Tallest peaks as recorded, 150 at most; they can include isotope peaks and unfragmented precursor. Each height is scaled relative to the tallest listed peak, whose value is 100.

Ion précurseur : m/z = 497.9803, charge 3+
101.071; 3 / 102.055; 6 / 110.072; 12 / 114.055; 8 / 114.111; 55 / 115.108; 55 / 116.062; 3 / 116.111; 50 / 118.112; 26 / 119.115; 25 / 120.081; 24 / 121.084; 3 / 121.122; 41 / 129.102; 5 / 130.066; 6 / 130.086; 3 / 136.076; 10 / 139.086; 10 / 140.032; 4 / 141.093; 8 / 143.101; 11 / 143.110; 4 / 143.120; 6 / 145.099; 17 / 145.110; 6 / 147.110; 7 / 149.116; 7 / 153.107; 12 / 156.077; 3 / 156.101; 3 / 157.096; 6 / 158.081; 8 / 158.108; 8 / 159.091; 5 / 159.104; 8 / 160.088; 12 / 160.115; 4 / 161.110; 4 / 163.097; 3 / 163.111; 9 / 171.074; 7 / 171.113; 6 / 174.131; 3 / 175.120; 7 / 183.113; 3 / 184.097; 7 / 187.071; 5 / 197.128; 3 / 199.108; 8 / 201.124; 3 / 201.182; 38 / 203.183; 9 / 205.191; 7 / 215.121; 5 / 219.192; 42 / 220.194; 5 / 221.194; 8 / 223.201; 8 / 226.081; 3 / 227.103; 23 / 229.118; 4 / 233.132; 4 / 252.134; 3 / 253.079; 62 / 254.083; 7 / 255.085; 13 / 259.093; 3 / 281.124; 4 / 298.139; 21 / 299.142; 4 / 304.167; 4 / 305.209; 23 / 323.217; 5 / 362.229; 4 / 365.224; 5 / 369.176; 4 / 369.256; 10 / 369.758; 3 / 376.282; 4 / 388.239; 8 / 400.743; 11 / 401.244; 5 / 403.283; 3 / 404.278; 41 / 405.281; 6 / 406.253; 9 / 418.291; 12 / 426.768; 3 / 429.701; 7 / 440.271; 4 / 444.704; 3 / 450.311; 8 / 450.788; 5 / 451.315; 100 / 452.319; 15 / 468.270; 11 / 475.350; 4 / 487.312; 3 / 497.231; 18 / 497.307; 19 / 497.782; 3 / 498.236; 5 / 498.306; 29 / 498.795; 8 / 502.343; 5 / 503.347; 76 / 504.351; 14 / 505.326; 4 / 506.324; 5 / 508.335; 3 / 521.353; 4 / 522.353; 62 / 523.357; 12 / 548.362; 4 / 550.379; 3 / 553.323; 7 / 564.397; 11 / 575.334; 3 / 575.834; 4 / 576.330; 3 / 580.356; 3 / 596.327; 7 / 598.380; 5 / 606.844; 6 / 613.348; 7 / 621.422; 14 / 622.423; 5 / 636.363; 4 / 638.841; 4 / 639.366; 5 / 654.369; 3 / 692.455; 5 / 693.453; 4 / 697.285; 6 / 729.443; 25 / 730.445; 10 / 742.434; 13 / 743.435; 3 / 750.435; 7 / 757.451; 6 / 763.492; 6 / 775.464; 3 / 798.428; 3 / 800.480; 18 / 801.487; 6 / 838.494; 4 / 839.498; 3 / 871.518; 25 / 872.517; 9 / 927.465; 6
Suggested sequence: [iTRAQ8plex]-VVPEAAVAK[iTRAQ8plex]
Posterior probability: 0.99
Alternatives: n/a
Mods: an iTRAQ 8-plex tag on the N-terminus and an iTRAQ 8-plex tag on K9 | Calculated mass: 1490.9282 Da | Intensity explained: 46% | Source protein: Putative proteasome activator complex subunit (C7M84_015753, A0A423SPV7) | Residues: 1121-1129 | Neutral mass: 1490.919 Da | Order not fixed by the main ion series: P3-E4
Marked peaks: 102.055 (immonium E), 114.111 (reporter ion), 115.108 (reporter ion), 116.111 (reporter ion), 118.112 (reporter ion), 119.115 (reporter ion), 121.122 (reporter ion), 298.139 (internal PEA), 299.142 (internal PEA M+1), 305.209 (intact tag), 369.176 (internal PEAA), 376.282 (a1), 404.278 (b1), 405.281 (b1 M+1), 451.315 (y1), 452.319 (y1 M+1), 475.350 (a2), 503.347 (b2), 504.351 (b2 M+1), 505.326 (y2-NH3), 522.353 (y2), 523.357 (y2 M+1), 621.422 (y3), 622.423 (y3 M+1), 692.455 (y4), 693.453 (y4 M+1), 729.443 (b4), 730.445 (b4 M+1), 763.492 (y5), 800.480 (b5), 801.487 (b5 M+1), 871.518 (b6), 872.517 (b6 M+1)

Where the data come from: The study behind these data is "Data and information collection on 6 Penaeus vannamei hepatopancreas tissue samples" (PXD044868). The origin of the sample is Penaeus vannamei. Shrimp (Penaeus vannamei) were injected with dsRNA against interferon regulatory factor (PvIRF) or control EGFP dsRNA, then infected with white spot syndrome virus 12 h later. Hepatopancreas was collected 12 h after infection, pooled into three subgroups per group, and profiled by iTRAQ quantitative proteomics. Sample conditions: material: hepatopancreas; treatment: white spot syndrome virus infection; time: 12 h post infection. Cleavage enzyme: trypsin. The spectra were recorded on Q Exactive HF.